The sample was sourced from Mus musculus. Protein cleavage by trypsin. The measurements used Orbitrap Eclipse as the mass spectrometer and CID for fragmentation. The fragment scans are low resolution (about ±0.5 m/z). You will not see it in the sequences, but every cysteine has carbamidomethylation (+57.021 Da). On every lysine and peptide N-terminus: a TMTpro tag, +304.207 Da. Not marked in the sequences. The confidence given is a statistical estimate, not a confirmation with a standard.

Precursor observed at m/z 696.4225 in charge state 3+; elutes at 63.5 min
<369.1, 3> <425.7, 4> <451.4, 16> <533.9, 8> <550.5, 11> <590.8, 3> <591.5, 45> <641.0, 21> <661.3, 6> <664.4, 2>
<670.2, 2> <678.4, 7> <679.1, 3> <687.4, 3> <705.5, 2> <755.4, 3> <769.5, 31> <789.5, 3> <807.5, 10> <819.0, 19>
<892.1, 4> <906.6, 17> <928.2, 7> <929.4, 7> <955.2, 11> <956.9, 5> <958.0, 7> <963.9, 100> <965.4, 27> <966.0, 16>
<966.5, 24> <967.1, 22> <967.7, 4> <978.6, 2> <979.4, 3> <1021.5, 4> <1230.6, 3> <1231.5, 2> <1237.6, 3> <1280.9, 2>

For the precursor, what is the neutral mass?
Multiplying (m/z − 1.00728) by 3 gives a neutral mass of 2086.246 Da.

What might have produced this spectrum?
KLSEDVEQVK (confidence 99%)

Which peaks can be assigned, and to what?
b5++ = 591.5 | b8++ = 769.5 | b6++ = 641.0 | b9++ = 819.0 | y5 = 906.6 | y1 = 451.4 | y2 = 550.5 | y4 = 807.5 | b4++ = 533.9 | y3 = 678.4 | y6 = 1021.5 | y8 = 1237.6 | y4-H2O = 789.5 | b6 = 1280.9 | b7++ = 705.5

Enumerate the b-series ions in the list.
b4, b5, b6, b7, b8 and b9.

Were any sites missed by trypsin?
Yes: after K1 (1 in all).

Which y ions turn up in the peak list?
y1, y2, y3, y4, y5, y6 and y8.